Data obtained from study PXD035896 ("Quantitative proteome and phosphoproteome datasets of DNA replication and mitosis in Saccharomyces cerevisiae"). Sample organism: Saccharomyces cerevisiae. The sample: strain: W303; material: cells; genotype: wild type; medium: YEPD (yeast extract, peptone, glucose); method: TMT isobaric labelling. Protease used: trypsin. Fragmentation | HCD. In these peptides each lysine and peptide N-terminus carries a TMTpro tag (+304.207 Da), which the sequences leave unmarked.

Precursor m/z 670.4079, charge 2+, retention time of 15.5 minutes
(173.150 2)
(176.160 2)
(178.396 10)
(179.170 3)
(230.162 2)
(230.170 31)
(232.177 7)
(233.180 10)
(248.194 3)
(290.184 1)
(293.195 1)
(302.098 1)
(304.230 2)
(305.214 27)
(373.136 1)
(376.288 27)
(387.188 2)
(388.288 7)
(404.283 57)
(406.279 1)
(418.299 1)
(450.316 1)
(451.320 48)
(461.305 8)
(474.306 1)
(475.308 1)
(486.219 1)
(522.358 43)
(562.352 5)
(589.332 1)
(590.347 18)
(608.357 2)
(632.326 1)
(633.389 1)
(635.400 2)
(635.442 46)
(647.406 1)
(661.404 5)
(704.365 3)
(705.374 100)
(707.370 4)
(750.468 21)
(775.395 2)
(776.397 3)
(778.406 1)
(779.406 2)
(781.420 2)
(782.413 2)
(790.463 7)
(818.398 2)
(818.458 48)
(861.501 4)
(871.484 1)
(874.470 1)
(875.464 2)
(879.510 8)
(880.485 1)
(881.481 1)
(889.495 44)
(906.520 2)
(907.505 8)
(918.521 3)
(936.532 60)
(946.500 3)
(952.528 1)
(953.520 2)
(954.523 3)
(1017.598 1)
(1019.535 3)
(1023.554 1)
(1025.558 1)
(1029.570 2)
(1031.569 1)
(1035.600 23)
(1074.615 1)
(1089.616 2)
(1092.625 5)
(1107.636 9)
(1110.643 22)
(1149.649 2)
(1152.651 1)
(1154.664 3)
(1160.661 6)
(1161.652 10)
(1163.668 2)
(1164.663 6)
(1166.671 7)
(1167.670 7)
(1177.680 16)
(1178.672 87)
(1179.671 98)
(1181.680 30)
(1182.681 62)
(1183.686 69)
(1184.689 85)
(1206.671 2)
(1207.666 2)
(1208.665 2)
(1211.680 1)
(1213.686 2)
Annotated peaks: y1 (451.320), y2 (522.358), y3 (635.442), y4 (750.468), y5 (879.510), y6 (936.532), b1 (404.283), b2 (461.305), b3 (590.347), b4 (705.374), b5 (818.458), b6 (889.495), y5-H2O (861.501), y6-H2O (918.521), b6-H2O (871.484), a1 (376.288), a3 (562.352), a5 (790.463), precursor-H2O^2 (661.404), internal GED (302.098), tag ion (305.214)
Top candidate: VGEDIAK
Certainty: confident
Runners-up: -
Modified residues: only the fixed ones | Elemental formula: C47[13C]14H104N10[15N]4O18 | Monoisotopic mass: 1338.8004 Da | Mass error: +0.6 ppm | Bond coverage: 6 of 6 | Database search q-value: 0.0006 | Organism: Saccharomyces cerevisiae | Neutral mass: 1338.801 Da | Order not fixed by the main ion series: none